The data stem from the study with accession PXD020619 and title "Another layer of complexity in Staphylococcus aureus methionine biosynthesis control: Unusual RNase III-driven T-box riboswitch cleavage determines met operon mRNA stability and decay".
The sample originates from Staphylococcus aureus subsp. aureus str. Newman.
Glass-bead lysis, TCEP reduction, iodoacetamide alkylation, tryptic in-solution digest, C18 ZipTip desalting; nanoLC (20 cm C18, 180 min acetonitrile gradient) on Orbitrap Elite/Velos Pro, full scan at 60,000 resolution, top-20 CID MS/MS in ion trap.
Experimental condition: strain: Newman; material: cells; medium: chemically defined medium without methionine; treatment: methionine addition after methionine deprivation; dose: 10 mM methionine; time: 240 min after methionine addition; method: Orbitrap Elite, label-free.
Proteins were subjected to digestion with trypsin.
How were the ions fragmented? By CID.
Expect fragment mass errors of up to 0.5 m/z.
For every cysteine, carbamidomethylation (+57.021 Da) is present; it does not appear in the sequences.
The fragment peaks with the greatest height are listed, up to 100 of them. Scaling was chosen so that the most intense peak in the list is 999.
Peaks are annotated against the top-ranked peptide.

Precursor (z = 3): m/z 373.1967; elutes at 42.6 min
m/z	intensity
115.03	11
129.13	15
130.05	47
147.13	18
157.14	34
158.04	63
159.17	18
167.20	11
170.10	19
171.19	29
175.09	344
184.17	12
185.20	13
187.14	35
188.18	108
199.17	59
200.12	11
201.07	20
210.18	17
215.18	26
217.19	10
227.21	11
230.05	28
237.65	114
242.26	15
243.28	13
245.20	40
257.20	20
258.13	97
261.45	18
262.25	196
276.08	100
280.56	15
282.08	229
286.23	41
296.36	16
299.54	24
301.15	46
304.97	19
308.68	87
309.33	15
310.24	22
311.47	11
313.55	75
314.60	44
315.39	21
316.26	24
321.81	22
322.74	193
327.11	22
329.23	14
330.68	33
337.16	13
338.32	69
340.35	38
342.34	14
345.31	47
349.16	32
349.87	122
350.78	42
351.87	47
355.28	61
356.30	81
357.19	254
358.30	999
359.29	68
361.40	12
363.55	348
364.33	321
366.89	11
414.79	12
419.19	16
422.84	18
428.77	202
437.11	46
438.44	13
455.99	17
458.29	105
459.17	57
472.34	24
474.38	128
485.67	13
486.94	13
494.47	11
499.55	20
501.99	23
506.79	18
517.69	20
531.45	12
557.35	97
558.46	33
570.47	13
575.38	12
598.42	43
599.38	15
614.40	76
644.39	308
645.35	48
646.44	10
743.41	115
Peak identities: 175.09: y1+, 262.25: y2+, 188.18: y3++, 474.38: y4+, 237.65: y4++, 501.99: y8++, 458.29: b4+, 644.39: b5+, 322.74: b5++, 743.41: b6+, 428.77: b7++, 472.34: b8++, 157.14: y1-H2O+, 245.20: y2-NH3+, 358.30: y3-NH3+, 359.29: y3-NH3+ M+1, 645.35: b5+ M+1
Likeliest peptide: DRGEWVISR
Estimated probability: 99%
Modifications: none | Monoisotopic mass: 1116.5676 Da | Precursor error: +0.6 ppm | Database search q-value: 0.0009 | Source protein: Isoleucine--tRNA ligase (ileS, A6QG93) | Residues: 447-455 | Measured neutral mass: 1116.568 Da | Order taken from the database: R2-E4